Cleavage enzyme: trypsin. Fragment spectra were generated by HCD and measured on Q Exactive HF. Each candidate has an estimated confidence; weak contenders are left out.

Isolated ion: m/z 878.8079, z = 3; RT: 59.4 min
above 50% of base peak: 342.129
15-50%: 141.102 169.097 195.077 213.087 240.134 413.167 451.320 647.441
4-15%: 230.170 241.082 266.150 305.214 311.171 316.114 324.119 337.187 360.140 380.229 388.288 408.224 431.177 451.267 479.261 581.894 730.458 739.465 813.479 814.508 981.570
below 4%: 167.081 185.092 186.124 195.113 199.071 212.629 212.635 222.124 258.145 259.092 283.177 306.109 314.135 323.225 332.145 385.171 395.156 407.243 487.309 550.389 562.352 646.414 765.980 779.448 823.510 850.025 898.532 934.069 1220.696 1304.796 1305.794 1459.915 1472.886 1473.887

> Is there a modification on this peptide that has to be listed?
Yes, the following: acetylation on the N-terminus, a TMTpro tag on K16, phosphorylation on T17 and a TMTpro tag on K20.

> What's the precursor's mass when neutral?
It is 2633.402 Da, since (m/z − 1.00728) × 3 gives that value.

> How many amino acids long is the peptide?
Length: 20 residues.

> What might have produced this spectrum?
(ac)-SETAPAAPAAPAPAEK(tmtpro)T(ph)PVK(tmtpro)
Chance of being right: 99%

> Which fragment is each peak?
y1 (451.320), y2 (550.389), y3 (647.441), y8 2+ (779.448), b2 (259.092), b3 (360.140), b4 (431.177), y5-H3PO4 2+ (581.894), y6-H3PO4 2+ (646.414), y8-H3PO4 (1459.915), y8-H3PO4 2+ (730.458), y9-H3PO4 2+ (765.980), y10-H3PO4 2+ (814.508), y11-H3PO4 2+ (850.025), y13-H3PO4 2+ (934.069), b2-H2O (241.082), b3-H2O (342.129), b4-H2O (413.167), a3 (332.145), int AP-CO (141.102), int AP (169.097), int APA (240.134), int PAP (266.150), int APAA (311.171), int PAAP (337.187), int PAAPA (408.224), int PAAPAA (479.261), int EK(tmtpro) (562.352), int PAPAEK(tmtpro) (898.532), whole tag (305.214)

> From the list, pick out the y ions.
y1, y2, y3 and y8.